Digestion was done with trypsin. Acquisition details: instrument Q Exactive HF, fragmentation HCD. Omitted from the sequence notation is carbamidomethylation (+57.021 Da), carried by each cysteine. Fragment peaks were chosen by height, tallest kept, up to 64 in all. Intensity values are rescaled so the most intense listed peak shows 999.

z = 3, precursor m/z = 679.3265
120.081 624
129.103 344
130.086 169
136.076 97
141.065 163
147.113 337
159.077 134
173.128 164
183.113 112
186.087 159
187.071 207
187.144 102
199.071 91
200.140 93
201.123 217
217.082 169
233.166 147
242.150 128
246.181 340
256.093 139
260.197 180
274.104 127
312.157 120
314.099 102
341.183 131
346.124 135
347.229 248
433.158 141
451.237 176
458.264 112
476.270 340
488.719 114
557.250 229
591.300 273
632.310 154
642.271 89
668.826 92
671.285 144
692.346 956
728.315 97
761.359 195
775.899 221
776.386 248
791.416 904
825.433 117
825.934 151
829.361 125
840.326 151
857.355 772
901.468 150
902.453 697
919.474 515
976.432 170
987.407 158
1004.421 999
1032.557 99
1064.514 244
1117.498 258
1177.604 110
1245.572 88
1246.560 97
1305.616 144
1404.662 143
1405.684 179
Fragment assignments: imm(F) = 120.081; y1-H2O = 129.103; y1-NH3 = 130.086; imm(Y) = 136.076; y1 = 147.113; internal-GE-CO = 159.077; internal-VT-CO = 173.128; internal-VT-H2O = 183.113; b2 = 186.087; internal-GE = 187.071; internal-TD-H2O = 199.071; internal-VT = 201.123; internal-TD = 217.082; internal-IQ = 242.150; y2 = 260.197; internal-TDE = 346.124; y3 = 347.229; internal-TDES = 433.158; y8-H2O 2+ = 451.237; y4-H2O = 458.264; y4 = 476.270; b5 = 557.250; y5 = 591.300; b6 = 671.285; y6 = 692.346; b7 = 728.315; y7 = 791.416; a8 = 829.361; b8-NH3 = 840.326; b8 = 857.355; y8-H2O = 901.468; y8-NH3 = 902.453; y8 = 919.474; a9 = 976.432; b9 = 1004.421; y9 = 1032.557; b10 = 1117.498; b11 = 1245.572
Matches: {"ANAYHNGEFIQVTDESLK": "99%"}
Formula: C89H134N24O31; Mass error: -3.4 ppm; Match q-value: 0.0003; Neutral mass: 2034.958 Da; Residues the ladder does not order: A1-N2, A3-H5